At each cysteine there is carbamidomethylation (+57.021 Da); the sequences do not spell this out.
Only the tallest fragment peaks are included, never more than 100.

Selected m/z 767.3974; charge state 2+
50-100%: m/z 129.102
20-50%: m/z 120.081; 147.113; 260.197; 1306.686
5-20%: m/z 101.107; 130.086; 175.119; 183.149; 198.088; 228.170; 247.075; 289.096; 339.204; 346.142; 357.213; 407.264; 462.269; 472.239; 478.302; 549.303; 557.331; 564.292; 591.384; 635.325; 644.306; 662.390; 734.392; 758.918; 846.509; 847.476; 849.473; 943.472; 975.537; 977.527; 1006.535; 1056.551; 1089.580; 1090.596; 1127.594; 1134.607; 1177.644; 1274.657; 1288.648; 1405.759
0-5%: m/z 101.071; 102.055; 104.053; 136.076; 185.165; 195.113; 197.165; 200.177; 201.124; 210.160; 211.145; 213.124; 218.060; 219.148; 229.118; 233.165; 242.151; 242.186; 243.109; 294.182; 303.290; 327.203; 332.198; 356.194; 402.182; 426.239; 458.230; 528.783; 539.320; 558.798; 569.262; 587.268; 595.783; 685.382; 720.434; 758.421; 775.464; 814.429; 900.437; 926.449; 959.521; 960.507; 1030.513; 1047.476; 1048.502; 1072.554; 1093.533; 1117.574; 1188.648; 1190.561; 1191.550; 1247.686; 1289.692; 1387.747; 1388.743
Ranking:
1) MDVVNQLVAGGQFR (very strong)
Chemical formula: C66H108N20O20S
Calculated monoisotopic mass: 1532.7769 Da
Explained intensity: 19%
Backbone bonds with an ion: 9 of 13
From protein: Synaptophysin (SYP, P08247)
Protein positions: 7-20
Taxon: Homo sapiens
Measured neutral mass: 1532.780 Da
Assignments: 101.07: immonium Q, 104.05: immonium M, 120.08: immonium F, 175.12: y1+, 247.08: b2+, 346.14: b3+, 564.29: y5+, 635.33: y6+, 734.39: y7+, 847.48: y8+, 975.54: y9+, 1072.55: y10-NH3+, 1089.58: y10+, 1188.65: y11+

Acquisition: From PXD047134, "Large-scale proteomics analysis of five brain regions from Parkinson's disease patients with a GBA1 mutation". This one is from Homo sapiens. Sample conditions: material: brain tissue; clinical group: control. Digestion was done with trypsin. Instrument used: Q Exactive HF. Fragmentation used: HCD.